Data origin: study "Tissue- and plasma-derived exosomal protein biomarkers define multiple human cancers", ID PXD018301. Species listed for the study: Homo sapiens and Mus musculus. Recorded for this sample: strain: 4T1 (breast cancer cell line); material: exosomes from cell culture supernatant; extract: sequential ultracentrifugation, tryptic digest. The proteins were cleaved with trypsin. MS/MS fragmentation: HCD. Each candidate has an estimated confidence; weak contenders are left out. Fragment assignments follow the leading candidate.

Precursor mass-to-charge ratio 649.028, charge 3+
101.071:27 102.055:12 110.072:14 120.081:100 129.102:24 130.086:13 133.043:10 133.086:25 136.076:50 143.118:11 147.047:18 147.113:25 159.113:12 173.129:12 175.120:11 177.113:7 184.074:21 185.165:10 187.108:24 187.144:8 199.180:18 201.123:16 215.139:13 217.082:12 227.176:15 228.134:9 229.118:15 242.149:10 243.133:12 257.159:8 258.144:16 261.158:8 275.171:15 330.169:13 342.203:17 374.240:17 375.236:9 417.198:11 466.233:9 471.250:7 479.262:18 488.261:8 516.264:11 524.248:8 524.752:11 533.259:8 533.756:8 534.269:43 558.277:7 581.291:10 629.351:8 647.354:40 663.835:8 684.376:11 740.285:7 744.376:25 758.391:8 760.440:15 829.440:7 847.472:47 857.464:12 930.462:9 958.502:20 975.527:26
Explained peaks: 147.113 -> y1, 275.171 -> y2, 374.240 -> y3, 534.269 -> y4, 647.354 -> y5, 760.440 -> y6, 847.472 -> y7, 975.527 -> y8, 187.108 -> b2, 516.264 -> b5, 629.351 -> b6, 744.376 -> b7, 857.464 -> b8, 129.102 -> y1-H2O, 130.086 -> y1-NH3, 257.159 -> y2-H2O, 258.144 -> y2-NH3, 958.502 -> y8-NH3, 479.262 -> y8-H2O^2+, 159.113 -> a2, 330.169 -> int SEL, 342.203 -> int LLD, 417.198 -> int SSEL, 101.071 -> Imm-Q, 102.055 -> Imm-E, 133.043 -> Imm-C(cam)
Best candidate: VSSELLDLLQSLLC(+57.02)VQK [almost certain]
PTMs: carbamidomethylation on C14
Elemental formula: C85H149N21O28S
Calculated mass: 1944.0602 Da
Intensity explained: 48%
Protein: Citron Rho-interacting kinase (Cit, P49025)
Residues: 329-345
Organism: Mus musculus
Measured neutral mass: 1944.062 Da